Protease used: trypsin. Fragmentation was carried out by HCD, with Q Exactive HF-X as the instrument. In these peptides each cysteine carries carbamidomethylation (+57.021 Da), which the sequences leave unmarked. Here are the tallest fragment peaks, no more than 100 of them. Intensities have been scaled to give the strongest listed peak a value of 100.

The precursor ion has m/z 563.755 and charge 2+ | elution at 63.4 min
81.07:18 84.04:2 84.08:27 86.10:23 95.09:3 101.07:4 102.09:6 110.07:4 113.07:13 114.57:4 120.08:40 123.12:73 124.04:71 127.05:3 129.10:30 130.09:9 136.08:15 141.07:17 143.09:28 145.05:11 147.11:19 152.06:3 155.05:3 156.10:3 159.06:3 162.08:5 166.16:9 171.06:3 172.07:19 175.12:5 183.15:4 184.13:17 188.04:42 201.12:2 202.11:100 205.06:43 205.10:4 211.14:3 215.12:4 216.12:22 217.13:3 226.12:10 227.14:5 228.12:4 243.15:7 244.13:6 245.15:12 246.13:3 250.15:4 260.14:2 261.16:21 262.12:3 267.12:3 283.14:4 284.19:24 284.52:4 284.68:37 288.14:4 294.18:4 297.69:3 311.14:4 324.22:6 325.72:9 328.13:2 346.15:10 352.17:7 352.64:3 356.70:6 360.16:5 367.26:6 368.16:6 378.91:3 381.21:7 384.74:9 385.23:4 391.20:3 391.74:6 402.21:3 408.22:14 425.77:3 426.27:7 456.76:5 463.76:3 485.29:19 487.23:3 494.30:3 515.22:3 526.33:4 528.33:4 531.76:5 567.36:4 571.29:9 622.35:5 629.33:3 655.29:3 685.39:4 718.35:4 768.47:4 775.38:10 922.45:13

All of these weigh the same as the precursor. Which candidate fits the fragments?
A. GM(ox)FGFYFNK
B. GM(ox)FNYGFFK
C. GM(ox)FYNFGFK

Choice A, GM(ox)FGFYFNK.

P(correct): 99%
Ions assigned: 84.08: imm(K-NH3); 120.08: imm(F); 129.10: y1-H2O; 130.09: y1-NH3; 136.08: imm(Y); 141.07: b2-CH4SO; 147.11: y1; 205.06: b2; 243.15: y2-H2O; 244.13: y2-NH3; 261.16: y2; 288.14: b3-CH4SO; 391.20: y3-NH3; 408.22: y3; 531.76: precursor-CH4SO 2+; 571.29: y4; 655.29: b6-CH4SO; 718.35: y5; 775.38: y6; 922.45: y7